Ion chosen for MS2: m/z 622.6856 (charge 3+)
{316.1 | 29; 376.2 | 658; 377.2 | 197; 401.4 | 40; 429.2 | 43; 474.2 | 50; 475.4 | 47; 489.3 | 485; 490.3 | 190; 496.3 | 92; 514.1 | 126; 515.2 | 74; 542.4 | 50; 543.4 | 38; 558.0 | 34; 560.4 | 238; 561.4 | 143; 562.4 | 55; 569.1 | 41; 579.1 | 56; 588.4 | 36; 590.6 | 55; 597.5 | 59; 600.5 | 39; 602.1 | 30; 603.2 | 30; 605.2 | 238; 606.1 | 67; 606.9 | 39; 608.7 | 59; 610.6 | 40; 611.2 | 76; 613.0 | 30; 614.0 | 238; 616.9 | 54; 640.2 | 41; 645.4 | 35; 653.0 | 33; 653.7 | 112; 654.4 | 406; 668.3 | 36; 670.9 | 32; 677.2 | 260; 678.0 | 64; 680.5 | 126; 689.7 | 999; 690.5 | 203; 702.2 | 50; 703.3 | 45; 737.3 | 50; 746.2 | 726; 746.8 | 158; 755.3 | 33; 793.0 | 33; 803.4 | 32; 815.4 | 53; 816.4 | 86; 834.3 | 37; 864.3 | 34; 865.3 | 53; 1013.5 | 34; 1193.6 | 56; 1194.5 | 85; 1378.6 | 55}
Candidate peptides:
  SPESLPGPALEDIAIK[+229.1629] [secure, 99%]
Calculated monoisotopic mass: 1865.0349 Da
Error: +0.0 ppm
Intensity explained: 57%
Bond coverage: 7 of 15
Organism: Homo sapiens
Order taken from the database: S1-L5, P8-D12
Fragment annotation:
y(1): 376.2
y(2): 489.3
y(3): 560.4
y(11)²⁺: 677.2
b(5): 514.1
b(6): 611.2
b(7): 668.3
b(12): 1193.6
b(13)²⁺: 653.7
b(14)²⁺: 689.7
b(15)²⁺: 746.2
b(5)-H2O: 496.3
b(14)-H2O²⁺: 680.5
y(1)+i: 377.2
y(2)+i: 490.3

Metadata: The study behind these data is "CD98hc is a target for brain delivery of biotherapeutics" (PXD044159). Source species: Homo sapiens. Brain capillaries lysed in DDM buffer, sonicated, reduced/alkylated, TCA-precipitated, LysC/trypsin digested, TMT 10-plex labelled, pooled, high-pH reversed-phase fractionated into 8 fractions; LC-MS2/MS3 on Orbitrap Fusion. Protease used: trypsin. Precursors were fragmented using CID; instrument: Orbitrap Fusion. Low-resolution MS/MS; allow 0.5 m/z on fragment masses.